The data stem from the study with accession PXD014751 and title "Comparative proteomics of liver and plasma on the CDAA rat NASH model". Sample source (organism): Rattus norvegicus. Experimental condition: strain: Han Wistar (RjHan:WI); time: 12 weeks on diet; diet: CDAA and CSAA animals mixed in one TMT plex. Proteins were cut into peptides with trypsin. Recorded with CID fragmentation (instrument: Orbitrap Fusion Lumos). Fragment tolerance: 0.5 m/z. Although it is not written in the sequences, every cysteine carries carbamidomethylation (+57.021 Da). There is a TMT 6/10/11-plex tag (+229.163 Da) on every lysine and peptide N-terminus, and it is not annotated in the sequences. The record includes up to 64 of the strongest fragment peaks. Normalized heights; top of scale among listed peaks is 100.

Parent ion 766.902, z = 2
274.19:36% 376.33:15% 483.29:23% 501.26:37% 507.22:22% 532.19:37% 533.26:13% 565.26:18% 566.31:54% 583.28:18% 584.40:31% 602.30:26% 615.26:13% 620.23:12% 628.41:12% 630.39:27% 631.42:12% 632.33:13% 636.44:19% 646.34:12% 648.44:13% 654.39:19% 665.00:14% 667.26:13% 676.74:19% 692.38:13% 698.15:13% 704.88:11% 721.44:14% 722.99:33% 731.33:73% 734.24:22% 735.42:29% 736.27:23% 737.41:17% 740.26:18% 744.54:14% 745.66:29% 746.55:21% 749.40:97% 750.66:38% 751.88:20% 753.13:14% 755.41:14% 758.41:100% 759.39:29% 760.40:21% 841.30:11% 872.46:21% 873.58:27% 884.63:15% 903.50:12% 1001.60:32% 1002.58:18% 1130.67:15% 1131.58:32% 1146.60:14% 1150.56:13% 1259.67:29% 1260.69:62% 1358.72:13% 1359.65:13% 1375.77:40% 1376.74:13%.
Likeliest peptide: GTLEEIEEEVR (99%)
Cleavages seen: 7 of 10 | Precursor neutral mass: 1531.789 Da
Peak assignments: 274.19 is y2; 483.29 is b3-H2O; 501.26 is b3; 532.19 is y4; 533.26 is y4 M+1; 602.30 is a4; 630.39 is b4; 631.42 is b4 M+1; 872.46 is b6; 903.50 is y7; 1001.60 is b7; 1002.58 is b7 M+1; 1130.67 is b8; 1259.67 is b9; 1358.72 is b10; 1359.65 is b10 M+1